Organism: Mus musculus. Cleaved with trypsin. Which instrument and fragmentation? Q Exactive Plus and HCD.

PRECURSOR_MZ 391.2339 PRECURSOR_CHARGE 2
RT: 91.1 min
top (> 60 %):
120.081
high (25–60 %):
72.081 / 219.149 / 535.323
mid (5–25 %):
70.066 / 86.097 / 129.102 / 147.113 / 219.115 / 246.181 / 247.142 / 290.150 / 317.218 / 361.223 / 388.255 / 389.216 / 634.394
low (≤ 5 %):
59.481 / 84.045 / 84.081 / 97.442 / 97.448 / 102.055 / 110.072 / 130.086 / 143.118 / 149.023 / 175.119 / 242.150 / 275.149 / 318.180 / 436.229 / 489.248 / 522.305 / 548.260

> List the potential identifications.
- FVFAAVK 0.99

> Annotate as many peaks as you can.
F immonium = 120.081; a2 = 219.149; y5 = 535.323; V immonium = 72.081; int FAA = 290.150; y1 = 147.113; y2 = 246.181; y4 = 388.255; y3 = 317.218; b2 = 247.142; int VFAA = 389.216; y1-H2O = 129.102; y6 = 634.394; int VFA = 318.180; y1-NH3 = 130.086; K-NH3 immonium = 84.081; int AAV = 242.150

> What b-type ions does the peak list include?
b2.

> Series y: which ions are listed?
y1, y2, y3, y4, y5 and y6.

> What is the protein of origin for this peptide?
Guanine nucleotide-binding protein subunit alpha-11 (Gna11, P21278), residues 339 to 345 (shared; other genes: 2).